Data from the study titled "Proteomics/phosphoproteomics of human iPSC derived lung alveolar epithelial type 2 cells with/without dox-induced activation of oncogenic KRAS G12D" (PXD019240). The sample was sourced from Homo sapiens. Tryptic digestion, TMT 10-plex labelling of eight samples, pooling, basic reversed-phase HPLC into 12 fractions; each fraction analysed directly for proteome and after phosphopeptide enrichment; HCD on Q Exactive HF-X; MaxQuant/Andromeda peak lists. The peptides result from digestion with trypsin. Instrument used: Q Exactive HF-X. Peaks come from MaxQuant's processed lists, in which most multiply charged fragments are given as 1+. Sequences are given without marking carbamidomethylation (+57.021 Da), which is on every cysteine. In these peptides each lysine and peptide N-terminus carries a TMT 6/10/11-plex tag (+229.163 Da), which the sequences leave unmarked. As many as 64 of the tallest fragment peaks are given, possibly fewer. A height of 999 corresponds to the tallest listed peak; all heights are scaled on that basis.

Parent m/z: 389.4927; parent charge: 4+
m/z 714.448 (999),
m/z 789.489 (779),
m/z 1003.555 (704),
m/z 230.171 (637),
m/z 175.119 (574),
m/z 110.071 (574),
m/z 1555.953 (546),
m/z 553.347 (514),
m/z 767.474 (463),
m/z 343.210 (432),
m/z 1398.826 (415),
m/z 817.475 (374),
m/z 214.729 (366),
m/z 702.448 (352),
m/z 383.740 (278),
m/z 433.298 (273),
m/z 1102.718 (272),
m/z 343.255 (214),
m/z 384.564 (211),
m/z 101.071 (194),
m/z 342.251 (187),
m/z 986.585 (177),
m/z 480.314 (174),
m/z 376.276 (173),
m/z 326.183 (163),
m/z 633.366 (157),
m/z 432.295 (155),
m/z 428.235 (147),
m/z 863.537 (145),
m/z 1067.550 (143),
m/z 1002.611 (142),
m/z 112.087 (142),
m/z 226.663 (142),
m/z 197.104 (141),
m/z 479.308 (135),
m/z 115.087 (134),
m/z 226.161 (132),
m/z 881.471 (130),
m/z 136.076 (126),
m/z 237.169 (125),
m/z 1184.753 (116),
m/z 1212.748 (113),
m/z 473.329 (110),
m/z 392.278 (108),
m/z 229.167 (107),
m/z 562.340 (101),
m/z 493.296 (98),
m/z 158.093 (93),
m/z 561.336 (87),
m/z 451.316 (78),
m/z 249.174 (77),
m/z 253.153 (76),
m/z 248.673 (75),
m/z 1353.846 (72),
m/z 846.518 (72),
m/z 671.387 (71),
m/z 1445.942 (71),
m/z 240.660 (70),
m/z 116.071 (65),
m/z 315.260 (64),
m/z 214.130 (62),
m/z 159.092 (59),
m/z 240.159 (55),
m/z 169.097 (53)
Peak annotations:
ion	m/z
imm. R-NH3	112.087
y1-NH3+	158.093
y1+	175.119
cleaved tag	230.171
y3-NH3+	326.183
y3+	343.210
y7++	383.740
b5-NH3++	493.296
y5+	553.347
b3+	789.489
b4+	846.518
b5+	1002.611
a7+	1184.753
b7+	1212.748
Proposed peptide: SKDGRPLPAR
Reliability: very strong, 99%
Molecular formula: C62[13C]8H121N19[15N]2O18
Calculated mass: 1553.9408 Da
Intensity explained: 29%
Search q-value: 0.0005
Taxon: Homo sapiens
Stretches of unproven order: S1-D3, P6-L7, P8-A9